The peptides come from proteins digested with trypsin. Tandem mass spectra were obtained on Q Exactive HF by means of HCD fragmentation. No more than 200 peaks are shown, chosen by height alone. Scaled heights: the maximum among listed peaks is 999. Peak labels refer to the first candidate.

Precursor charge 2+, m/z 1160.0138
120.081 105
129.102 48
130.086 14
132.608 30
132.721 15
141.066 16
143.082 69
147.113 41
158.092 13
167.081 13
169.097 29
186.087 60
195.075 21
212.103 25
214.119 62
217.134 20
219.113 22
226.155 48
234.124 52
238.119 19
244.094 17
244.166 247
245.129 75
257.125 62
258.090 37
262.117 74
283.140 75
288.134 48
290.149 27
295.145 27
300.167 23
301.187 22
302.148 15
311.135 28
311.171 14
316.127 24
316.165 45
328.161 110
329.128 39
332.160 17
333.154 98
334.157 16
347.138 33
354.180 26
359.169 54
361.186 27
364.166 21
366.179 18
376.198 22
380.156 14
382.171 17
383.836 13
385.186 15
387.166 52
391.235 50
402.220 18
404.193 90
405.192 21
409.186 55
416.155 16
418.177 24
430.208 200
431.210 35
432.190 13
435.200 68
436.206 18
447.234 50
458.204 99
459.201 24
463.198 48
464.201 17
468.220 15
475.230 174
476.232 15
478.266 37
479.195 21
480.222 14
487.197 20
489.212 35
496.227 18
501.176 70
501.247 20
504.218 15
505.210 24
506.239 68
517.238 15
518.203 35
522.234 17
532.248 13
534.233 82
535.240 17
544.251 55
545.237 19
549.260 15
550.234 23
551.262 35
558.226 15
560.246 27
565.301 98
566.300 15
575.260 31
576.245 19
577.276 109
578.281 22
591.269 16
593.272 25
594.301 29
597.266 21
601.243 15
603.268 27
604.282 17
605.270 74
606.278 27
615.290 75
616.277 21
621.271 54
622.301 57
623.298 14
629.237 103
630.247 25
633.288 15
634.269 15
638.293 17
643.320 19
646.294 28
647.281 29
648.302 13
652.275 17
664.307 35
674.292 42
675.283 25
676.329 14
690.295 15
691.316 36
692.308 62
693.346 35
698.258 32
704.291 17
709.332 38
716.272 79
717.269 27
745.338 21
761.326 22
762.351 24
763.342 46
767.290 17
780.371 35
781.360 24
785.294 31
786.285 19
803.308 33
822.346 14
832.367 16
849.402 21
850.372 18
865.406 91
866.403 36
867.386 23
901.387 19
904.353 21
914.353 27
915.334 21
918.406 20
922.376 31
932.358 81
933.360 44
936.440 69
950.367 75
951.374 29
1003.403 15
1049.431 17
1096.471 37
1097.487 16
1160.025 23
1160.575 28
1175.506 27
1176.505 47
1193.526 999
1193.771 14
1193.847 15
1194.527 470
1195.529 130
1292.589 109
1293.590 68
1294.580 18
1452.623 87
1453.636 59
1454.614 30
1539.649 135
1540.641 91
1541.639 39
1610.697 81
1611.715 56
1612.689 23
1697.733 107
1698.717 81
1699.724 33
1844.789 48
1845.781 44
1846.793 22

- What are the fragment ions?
  y1 at 147.113; y2 at 244.166; y3 at 391.235; y4 at 478.266; y5 at 565.301; y6 at 693.346; y7 at 865.406; y8 at 936.440; y9 at 1096.471; y10 at 1193.526; y10++ at 597.266; y11 at 1292.589; y12 at 1452.623; y13 at 1539.649; y14 at 1610.697; y15 at 1697.733; y16 at 1844.789; b2 at 143.082; b3 at 214.119; b4 at 328.161; b5 at 475.230; b6 at 622.301; b7 at 709.332; b8 at 780.371; b9 at 867.386; b14 at 1454.614; y1-H2O at 129.102; y1-NH3 at 130.086; y2-H2O at 226.155; y6-NH3 at 676.329; y10-H2O at 1175.506; y10-NH3 at 1176.505; y11-NH3++ at 638.293; y13-H2O++ at 761.326; b4-NH3 at 311.135; b5-NH3 at 458.204; b6-H2O at 604.282; b6-NH3 at 605.270; b7-H2O at 691.316; b7-NH3 at 692.308; b8-H2O at 762.351; b8-NH3 at 763.342; b9-H2O at 849.402; b9-NH3 at 850.372; a4 at 300.167; a5 at 447.234; a6 at 594.301; internal AN-CO at 158.092; internal AN at 186.087; internal FP-CO at 217.134; internal NF-CO at 234.124; internal AD[+57.0215] at 244.094; internal FP at 245.129; internal AAN at 257.125; internal PC[+57.0215] at 258.090; internal NF at 262.117; internal FF at 295.145; internal PC[+57.0215]A at 329.128; internal SFP at 332.160; internal ANF at 333.154; internal SC[+57.0215]V at 347.138; internal AANF at 404.193; internal NFF at 409.186; internal ASC[+57.0215]V at 418.177; internal ANFF at 480.222; internal PC[+57.0215]AD[+57.0215] at 501.176; internal PC[+57.0215]AD[+57.0215]Q at 629.237; internal PC[+57.0215]AD[+57.0215]QS at 716.272; F immonium at 120.081; internal ANF isotope at 334.157; internal AANF isotope at 405.192; b5 isotope at 476.232; y5 isotope at 566.300; b6-NH3 isotope at 606.278; internal PC[+57.0215]AD[+57.0215]QS isotope at 717.269; y7 isotope at 866.403; y10 isotope at 1194.527; y10 2nd isotope at 1195.529; y11 isotope at 1293.590; y12 isotope at 1453.636; y13 isotope at 1540.641; y13 2nd isotope at 1541.639; y16 isotope at 1845.781; y16 2nd isotope at 1846.793

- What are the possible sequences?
  1. AAANFFSASC[+57.0215]VPC[+57.0215]AD[+57.0215]QSSFPK: 0.90

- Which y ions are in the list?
  y1, y2, y3, y4, y5, y6, y7, y8, y9, y10, y11, y12, y13, y14, y15 and y16.